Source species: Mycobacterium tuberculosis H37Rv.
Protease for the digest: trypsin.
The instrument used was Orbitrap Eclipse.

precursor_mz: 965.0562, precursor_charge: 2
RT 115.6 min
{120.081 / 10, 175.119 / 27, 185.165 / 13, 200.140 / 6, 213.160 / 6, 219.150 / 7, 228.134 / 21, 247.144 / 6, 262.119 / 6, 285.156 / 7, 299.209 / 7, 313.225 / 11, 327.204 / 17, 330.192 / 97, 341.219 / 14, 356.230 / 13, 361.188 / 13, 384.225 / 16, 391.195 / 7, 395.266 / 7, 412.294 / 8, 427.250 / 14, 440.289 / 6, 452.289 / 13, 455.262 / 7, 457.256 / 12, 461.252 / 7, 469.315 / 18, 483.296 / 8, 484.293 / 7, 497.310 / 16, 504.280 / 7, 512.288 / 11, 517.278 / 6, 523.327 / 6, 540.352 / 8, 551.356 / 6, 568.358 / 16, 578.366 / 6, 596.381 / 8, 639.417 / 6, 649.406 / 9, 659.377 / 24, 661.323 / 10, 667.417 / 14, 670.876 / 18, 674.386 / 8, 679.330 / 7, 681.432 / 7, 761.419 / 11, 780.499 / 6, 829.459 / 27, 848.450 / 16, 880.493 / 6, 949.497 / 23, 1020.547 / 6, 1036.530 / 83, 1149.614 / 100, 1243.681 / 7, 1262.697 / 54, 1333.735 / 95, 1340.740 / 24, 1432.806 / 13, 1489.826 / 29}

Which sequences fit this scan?
VLGGLGVAIISTSSGLLTDR
Conf.: secure
Other contenders: none found

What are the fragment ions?
175.12 -> y_1, 185.17 -> a_2, 213.16 -> b_2, 228.13 -> internal LGG, 285.16 -> internal GGLG, 299.21 -> a_4, 327.20 -> b_4, 341.22 -> internal LGGL, 391.20 -> y_3, 412.29 -> a_5, 440.29 -> b_5, 469.32 -> a_6, 497.31 -> b_6, 504.28 -> y_4, 578.37 -> b_7-H2O, 596.38 -> b_7, 639.42 -> a_8, 649.41 -> b_8-H2O, 667.42 -> b_8, 674.39 -> y_6, 761.42 -> y_7, 780.50 -> b_9, 848.45 -> y_8, 949.50 -> y_9, 1036.53 -> y_10, 1149.61 -> y_11, 1262.70 -> y_12, 1333.74 -> y_13, 1432.81 -> y_14, 1489.83 -> y_15
Likely co-fragmented peptide: VFNLDPPFGIPATVWQK/2 at m/z 965.02, with 247.14 -> b_2, 361.19 -> b_3, 461.25 -> y_3, 829.46 -> y_7, 1243.68 -> y_11, 1340.74 -> y_12